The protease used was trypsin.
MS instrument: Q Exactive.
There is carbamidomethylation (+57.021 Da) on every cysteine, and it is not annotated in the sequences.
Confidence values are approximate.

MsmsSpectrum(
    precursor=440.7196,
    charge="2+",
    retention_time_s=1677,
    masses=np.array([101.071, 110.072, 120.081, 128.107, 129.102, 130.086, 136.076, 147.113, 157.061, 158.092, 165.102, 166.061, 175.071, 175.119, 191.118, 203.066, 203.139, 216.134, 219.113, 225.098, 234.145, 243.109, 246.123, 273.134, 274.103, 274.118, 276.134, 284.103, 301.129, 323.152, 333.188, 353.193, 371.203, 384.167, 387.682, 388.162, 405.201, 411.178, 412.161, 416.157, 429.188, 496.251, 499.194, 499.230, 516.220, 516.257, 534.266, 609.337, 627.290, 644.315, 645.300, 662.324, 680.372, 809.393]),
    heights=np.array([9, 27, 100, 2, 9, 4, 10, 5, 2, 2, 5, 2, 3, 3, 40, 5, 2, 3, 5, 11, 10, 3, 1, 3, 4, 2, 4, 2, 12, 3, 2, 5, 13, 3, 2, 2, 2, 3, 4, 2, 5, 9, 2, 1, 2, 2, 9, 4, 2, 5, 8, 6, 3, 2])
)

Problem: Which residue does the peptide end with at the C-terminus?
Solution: Lysine, written K.

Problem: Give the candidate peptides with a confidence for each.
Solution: AFQYHSK
Posterior probability: 0.99

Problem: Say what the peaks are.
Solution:
mz,ion
101.071,imm(Q)
110.072,imm(H)
120.081,imm(F)
129.102,y1-H2O
130.086,y1-NH3
136.076,imm(Y)
147.113,y1
191.118,a2
216.134,y2-H2O
219.113,b2
225.098,int HS
234.145,y2
273.134,int YH-CO
276.134,int FQ
301.129,int YH
323.152,y5-NH3²⁺
353.193,y3-H2O
371.203,y3
388.162,int YHS
405.201,y6²⁺
429.188,int QYH
516.220,int QYHS
516.257,y4-H2O
534.266,y4
644.315,y5-H2O
645.300,y5-NH3
662.324,y5
809.393,y6

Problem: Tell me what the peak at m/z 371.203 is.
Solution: m/z: 371.203 | Ion: y3 | Description: the last 3 residues (HSK), charge 1+

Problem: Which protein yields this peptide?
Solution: Plasminogen (PLG, A0A9L0SQ87), residues 130 to 136.